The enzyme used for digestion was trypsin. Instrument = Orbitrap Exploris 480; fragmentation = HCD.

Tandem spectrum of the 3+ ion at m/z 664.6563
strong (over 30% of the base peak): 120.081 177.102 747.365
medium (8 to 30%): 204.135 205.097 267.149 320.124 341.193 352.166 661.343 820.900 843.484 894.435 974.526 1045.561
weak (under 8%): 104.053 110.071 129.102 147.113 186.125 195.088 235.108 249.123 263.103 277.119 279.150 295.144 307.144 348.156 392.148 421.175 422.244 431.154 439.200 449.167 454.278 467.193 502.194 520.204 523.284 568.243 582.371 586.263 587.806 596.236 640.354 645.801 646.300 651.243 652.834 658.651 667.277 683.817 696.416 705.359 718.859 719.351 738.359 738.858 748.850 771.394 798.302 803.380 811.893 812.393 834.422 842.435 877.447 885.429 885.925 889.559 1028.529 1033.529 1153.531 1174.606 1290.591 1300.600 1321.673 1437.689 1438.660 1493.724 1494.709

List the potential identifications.
GFFFGDFEAMFNKLHGK
Confidence: confident, 99%
Other possibilities: none close

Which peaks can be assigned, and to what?
y1 = 147.113, y2 = 204.135, y3 = 341.193, y4 = 454.278, y5 = 582.371, y6 = 696.416, y7 = 843.484, y7++ = 422.244, y8 = 974.526, y9 = 1045.561, y9++ = 523.284, y10 = 1174.606, y10++ = 587.806, y11 = 1321.673, y11++ = 661.343, y12++ = 718.859, y13 = 1493.724, y13++ = 747.365, y14++ = 820.900, y15++ = 894.435, b2 = 205.097, b3 = 352.166, y1-H2O = 129.102, y2-H2O = 186.125, y9-NH3 = 1028.529, y11-NH3++ = 652.834, y13-H2O++ = 738.359, y13-NH3++ = 738.858, y14-H2O++ = 811.893, y14-NH3++ = 812.393, y15-H2O++ = 885.429, a2 = 177.102, parent-H2O+++ = 658.651, internal HG = 195.088, internal DF-CO = 235.108, internal FE-CO = 249.123, internal DF = 263.103, internal FF-CO = 267.149, internal FE = 277.119, internal FF = 295.144, internal FGD = 320.124, internal FEA = 348.156, internal DFE = 392.148, internal GDFE = 449.167, internal FFGD = 467.193, immonium M = 104.053, immonium H = 110.071, immonium F = 120.081, y15-H2O++ M+1 = 885.925